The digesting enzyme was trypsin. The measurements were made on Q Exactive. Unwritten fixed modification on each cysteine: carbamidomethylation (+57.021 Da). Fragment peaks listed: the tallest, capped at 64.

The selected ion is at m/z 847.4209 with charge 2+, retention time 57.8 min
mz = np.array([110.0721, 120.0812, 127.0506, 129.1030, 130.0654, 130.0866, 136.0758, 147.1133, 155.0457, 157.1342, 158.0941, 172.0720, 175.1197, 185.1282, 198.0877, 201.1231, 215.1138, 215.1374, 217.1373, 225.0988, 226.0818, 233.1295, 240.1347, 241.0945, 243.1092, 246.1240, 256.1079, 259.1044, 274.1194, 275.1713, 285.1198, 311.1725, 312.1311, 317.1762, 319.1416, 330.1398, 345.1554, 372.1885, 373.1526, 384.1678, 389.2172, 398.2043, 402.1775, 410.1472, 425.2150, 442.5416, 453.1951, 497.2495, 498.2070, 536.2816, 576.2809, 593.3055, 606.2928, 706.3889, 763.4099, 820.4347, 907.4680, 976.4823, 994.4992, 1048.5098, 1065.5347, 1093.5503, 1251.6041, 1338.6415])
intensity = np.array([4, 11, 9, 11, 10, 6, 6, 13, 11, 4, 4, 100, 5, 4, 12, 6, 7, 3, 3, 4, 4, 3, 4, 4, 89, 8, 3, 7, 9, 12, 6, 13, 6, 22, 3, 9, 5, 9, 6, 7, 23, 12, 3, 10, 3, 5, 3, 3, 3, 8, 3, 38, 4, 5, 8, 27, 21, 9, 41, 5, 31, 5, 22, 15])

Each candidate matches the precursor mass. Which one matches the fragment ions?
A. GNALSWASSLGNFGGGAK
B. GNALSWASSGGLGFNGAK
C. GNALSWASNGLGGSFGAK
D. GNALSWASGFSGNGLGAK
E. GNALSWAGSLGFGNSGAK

B
The counts of b and y ions that match are 12 for A, 15 for B, 9 for C, 9 for D and 8 for E.

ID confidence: confident, 99%
Peak annotations:
ion	m/z
F immonium	120.0812
y1-H2O	129.1030
y1-NH3	130.0866
y1	147.1133
b2-NH3	155.0457
internal AL-CO	157.1342
b2	172.0720
internal AL	185.1282
y2-NH3	201.1231
a3	215.1138
b3-H2O	225.0988
b3-NH3	226.0818
b3	243.1092
internal SW-CO	246.1240
internal SW-H2O	256.1079
internal SW	274.1194
y3	275.1713
internal GFN	319.1416
internal SWA	345.1554
y4-NH3	372.1885
y4	389.2172
b5-H2O	425.2150
y5	536.2816
y6-NH3	576.2809
y6	593.3055
y7	706.3889
y8	763.4099
y9	820.4347
y10	907.4680
y11-H2O	976.4823
y11	994.4992
y12-NH3	1048.5098
y12	1065.5347
y13	1251.6041
y14	1338.6415